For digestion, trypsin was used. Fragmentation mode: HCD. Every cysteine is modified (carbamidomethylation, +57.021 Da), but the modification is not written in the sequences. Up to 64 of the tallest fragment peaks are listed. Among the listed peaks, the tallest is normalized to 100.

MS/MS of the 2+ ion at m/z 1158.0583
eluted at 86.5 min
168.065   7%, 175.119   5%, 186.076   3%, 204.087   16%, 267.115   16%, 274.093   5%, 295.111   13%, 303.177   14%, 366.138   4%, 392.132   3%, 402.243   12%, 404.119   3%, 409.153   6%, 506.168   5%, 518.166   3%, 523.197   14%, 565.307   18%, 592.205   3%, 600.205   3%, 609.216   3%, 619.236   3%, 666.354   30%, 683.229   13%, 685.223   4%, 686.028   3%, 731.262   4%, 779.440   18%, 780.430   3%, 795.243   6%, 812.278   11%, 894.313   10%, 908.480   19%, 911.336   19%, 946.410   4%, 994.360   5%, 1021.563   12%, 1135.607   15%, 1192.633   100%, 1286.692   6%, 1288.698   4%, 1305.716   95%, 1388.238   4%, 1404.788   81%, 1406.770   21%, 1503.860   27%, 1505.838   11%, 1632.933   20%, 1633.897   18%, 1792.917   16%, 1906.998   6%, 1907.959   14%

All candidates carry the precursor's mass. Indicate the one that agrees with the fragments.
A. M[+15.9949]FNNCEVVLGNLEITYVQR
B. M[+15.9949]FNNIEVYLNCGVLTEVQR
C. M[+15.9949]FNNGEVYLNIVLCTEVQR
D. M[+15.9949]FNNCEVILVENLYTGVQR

Option A.

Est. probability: 99%
Annotated peaks: y1 175.119; y2 303.177; y3 402.243; y4 565.307; y5 666.354; y6 779.440; y7 908.480; y8 1021.563; y9 1135.607; y10 1192.633; y11 1305.716; y12 1404.788; y13 1503.860; y15 1792.917; b2 295.111; b3 409.153; b4 523.197; b5 683.229; b6 812.278; b7 911.336; y11-17 1288.698; b3-17 392.132; b4-17 506.168; b6-17 795.243; b7-17 894.313; b8-64 946.410; a2 267.115; internal NNCE 518.166